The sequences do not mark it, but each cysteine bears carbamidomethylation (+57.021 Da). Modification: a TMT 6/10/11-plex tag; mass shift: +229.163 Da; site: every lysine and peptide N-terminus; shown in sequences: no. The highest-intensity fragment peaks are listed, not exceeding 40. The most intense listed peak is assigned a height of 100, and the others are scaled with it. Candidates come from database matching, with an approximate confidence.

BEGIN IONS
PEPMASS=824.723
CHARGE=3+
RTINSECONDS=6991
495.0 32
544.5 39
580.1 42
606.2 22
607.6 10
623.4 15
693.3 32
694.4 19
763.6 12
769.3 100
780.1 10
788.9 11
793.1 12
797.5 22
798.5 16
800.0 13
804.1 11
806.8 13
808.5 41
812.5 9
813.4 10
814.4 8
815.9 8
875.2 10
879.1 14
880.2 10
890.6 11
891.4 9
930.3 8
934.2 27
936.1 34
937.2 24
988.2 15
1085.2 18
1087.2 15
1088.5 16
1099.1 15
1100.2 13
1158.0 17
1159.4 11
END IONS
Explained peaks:
| m/z | ion |
|---|---|
| 606.2 | y(5) |
| 879.1 | y(7) +WS |
| 936.1 | y(8) +G |
| 1099.1 | y(9) +Y |
| 804.1 | b(5) |
| 875.2 | b(6) +A |
| 988.2 | b(7) +L |
| 1087.2 | b(8) +V |
| 623.4 | b(10)++ +AS |
| 769.3 | b(12)++ +QY |
| 797.5 | b(13)++ +G |
| 890.6 | b(14)++ +W |
| 934.2 | b(15)++ +S |
| 1085.2 | b(18)++ +GNM |
| 693.3 | y(12)++ or y(6) |
| 880.2 | y(7) isotope |
| 937.2 | y(8) isotope |
| 1100.2 | y(9) isotope |
Ranking:
1. TESPCALVASQYGWSGNMER [0.90]
Molecular formula: C102[13C]4H163N28[15N]O35S2
Calculated monoisotopic mass: 2471.1412 Da
Intensity explained: 53%
Bonds covered: 11 of 19
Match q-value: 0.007
Protein: Endoplasmin (HSP90B1, P14625)
Position in protein: 641-660
Neutral mass: 2471.147 Da

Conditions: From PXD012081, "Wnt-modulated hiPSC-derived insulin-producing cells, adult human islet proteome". The sample was taken from Homo sapiens. The sample: run type: fraction series; material: hiPSC-derived pancreatic endocrine cells and adult pancreatic islets (mixed in TMT pool); extract: basic pH reversed-phase peptide fraction. The peptides result from digestion with trypsin. Acquisition: CID on Orbitrap Fusion. Fragment tolerance: 0.5 m/z.